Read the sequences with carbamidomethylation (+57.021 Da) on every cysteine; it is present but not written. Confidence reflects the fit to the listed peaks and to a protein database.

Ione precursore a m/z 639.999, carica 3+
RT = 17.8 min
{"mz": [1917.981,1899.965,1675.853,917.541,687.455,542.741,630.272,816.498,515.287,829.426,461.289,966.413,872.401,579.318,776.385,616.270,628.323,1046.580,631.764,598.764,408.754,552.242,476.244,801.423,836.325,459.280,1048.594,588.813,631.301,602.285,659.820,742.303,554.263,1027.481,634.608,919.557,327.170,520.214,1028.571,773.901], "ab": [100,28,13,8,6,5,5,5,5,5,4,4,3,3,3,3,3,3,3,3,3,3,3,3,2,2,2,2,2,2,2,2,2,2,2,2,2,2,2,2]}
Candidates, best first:
1) ELEKQDEETEILWKK (prob. 0.99)
Modified residues: none; Intensity explained: 68%; Backbone bonds with an ion: 8 of 14
Assignments: 461.289 (y(3)) | 687.455 (y(5)) | 816.498 (y(6)) | 408.754 (y(6)^2+) | 917.541 (y(7)) | 459.280 (y(7)^2+) | 1046.580 (y(8)) | 773.901 (y(12)^2+) | 1675.853 (y(13)) | 628.323 (b(5)) | 872.401 (b(7)) | 616.270 (b(10)^2+) | 1028.571 (y(8)-H2O) | 515.287 (y(8)-NH3^2+) | 579.318 (y(9)-H2O^2+) | 829.426 (y(13)-H2O^2+) | 542.741 (b(9)-H2O^2+) | 1917.981 (precursor)

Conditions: Organism: Nicotiana benthamiana. Recorded for this sample: material: leaf; treatment: TurboID-EYFP-p14 (bait); extract: streptavidin enrichment of biotinylated proteins; dose: 200 µM biotin; time: 40 h post-infiltration plus 6 h biotin; method: timsTOF Pro 2, DDA. The digesting enzyme was trypsin.